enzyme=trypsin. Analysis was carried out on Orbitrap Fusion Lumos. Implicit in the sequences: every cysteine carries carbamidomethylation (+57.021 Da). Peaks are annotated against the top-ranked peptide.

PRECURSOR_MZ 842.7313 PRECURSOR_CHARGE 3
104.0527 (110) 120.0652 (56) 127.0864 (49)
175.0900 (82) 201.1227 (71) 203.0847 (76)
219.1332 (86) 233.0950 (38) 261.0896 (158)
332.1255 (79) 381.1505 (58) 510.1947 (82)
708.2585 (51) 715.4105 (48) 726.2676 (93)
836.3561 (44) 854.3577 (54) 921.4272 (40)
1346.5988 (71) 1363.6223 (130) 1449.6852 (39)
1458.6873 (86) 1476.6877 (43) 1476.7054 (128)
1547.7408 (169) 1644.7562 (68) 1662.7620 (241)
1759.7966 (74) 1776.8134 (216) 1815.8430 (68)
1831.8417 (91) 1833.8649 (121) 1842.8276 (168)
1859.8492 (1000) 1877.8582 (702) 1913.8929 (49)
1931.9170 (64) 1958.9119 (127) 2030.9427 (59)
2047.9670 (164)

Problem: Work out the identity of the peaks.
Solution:
b17-H2O 1859.8492
b17 1877.8582
b15 1662.7620
b16 1776.8134
b14 1547.7408
b19 2047.9670
int(ME) 261.0896
b12 1363.6223
b13 1476.7054
b18-H2O 1958.9119
imm M 104.0527
b6 726.2676
y2 219.1332
b13-H2O 1458.6873
int(AM-CO) 175.0900
b4 510.1947
int(AME) 332.1255
int(AM) 203.0847
b16-NH3 1759.7966
b12-NH3 1346.5988
y2-H2O 201.1227
b15-H2O 1644.7562
b19-NH3 2030.9427
b3 381.1505
y1 120.0652
b7 854.3577
b6-H2O 708.2585
b7-H2O 836.3561
int(ME-CO) 233.0950

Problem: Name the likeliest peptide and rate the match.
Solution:
  ENHESEKPALNNIADNTVAMEVT - secure

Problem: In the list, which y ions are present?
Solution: y1 and y2.

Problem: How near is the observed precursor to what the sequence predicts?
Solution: The calculated m/z comes out at 842.7307, for an error of +0.7 ppm.

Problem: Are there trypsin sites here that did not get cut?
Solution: No missed sites.